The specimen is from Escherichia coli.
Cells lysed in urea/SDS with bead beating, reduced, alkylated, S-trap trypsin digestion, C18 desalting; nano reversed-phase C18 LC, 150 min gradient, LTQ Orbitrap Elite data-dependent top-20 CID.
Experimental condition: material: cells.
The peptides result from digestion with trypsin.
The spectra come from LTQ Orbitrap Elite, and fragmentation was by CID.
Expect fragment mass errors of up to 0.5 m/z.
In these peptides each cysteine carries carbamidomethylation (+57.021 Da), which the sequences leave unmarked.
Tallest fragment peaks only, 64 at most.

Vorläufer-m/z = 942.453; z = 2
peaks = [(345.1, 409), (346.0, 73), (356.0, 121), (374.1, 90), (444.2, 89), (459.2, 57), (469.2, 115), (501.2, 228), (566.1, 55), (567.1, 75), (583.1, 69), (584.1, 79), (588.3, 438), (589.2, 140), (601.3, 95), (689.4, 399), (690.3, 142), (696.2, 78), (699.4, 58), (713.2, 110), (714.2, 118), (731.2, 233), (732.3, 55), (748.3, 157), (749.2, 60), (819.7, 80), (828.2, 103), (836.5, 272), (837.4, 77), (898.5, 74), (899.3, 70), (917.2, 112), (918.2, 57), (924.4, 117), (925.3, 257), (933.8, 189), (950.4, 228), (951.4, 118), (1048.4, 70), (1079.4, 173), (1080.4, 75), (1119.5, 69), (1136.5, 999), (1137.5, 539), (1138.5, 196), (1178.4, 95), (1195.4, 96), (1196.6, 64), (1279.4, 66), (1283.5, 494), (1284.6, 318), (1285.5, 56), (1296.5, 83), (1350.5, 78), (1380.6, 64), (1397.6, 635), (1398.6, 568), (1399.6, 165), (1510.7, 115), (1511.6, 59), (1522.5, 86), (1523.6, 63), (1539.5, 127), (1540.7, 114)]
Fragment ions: y3 = 345.1, y4 = 444.2, y5 = 501.2, y6 = 588.3, y7 = 689.4, y8 = 836.5, y9 = 950.4, y10 = 1079.4, y11 = 1136.5, y12 = 1283.5, y13 = 1397.6, y13^2 = 699.4, y14 = 1510.7, b4 = 374.1, b6 = 601.3, b7 = 748.3, b10 = 1048.4, b11 = 1195.4, b12 = 1296.5, b15 = 1539.5, y11-NH3 = 1119.5, y13-NH3 = 1380.6, b4-H2O = 356.0, b5-H2O = 469.2, b6-H2O = 583.1, b6-NH3 = 584.1, b7-NH3 = 731.2, b9-NH3 = 917.2, b11-NH3 = 1178.4, b12-NH3 = 1279.4, b15-NH3 = 1522.5, a5 = 459.2, y6+i = 589.2, y7+i = 690.3, b7-NH3+i = 732.3, b7+i = 749.2, y8+i = 837.4, b9-NH3+i = 918.2, y9+i = 951.4, y10+i = 1080.4, y11+i = 1137.5, b11+i = 1196.6, y12+i = 1284.6, y13+i = 1398.6, b15-NH3+i = 1523.6
Best match: NDGSINFGENFTSGVGLR [confident, 99%]
Modified residues: none; Bond coverage: 12 of 17; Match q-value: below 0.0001; Protein match: Putative lipopolysaccharide biosynthesis O-acetyl transferase WbbJ (wbbJ, P37750); Location: 42-59; Order not shown by the fragments: N1-S4, G16-R18